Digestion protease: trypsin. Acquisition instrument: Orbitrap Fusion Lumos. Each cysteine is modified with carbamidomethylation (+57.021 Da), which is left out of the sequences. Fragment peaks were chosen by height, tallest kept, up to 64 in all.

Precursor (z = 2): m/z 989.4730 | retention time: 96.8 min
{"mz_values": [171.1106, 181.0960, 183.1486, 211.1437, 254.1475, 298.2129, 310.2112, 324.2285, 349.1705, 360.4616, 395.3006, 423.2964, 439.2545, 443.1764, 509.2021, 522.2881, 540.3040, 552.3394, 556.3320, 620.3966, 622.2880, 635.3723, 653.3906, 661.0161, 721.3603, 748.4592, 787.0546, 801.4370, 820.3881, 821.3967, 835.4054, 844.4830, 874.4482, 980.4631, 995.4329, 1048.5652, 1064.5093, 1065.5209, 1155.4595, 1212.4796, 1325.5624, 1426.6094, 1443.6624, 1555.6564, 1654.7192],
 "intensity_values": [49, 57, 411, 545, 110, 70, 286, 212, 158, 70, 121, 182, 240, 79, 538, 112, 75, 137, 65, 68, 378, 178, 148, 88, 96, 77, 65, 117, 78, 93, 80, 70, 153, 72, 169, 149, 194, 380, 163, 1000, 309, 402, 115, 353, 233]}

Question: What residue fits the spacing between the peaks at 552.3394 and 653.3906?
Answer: The step is 101.0512; threonine (T) has residue mass 101.0477 and matches it.

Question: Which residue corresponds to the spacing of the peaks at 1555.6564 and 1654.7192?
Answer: It works out to 99.0628, which fits valine (V) (residue mass 99.0684).

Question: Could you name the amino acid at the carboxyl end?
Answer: Residue: lysine (K).

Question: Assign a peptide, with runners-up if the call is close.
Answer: LPIVETLGCCNVICSDK
Conf.: secure

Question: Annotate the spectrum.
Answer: 183.1486 -> a2, 211.1437 -> b2, 310.2112 -> internal-PIV, 324.2285 -> b3, 349.1705 -> y3, 395.3006 -> a4, 423.2964 -> b4, 439.2545 -> internal-PIVE, 509.2021 -> y4, 540.3040 -> internal-PIVET, 552.3394 -> b5, 622.2880 -> y5, 635.3723 -> b6-18, 653.3906 -> b6, 721.3603 -> y6, 748.4592 -> b7-18, 835.4054 -> y7, 980.4631 -> precursor-18^2, 995.4329 -> y8, 1155.4595 -> y9, 1212.4796 -> y10, 1325.5624 -> y11, 1426.6094 -> y12, 1555.6564 -> y13, 1654.7192 -> y14

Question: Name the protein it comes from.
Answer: Calcium-transporting ATPase type 2C member 1 (ATP2C1, P98194), residues 335 to 351.

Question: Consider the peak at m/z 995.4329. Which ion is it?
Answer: For m/z 995.4329, the assignment is y8: the last 8 residues (CNVICSDK), charge 1+.

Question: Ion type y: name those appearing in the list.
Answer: y3, y4, y5, y6, y7, y8, y9, y10, y11, y12, y13 and y14.

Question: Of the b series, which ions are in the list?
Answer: b2, b3, b4, b5 and b6.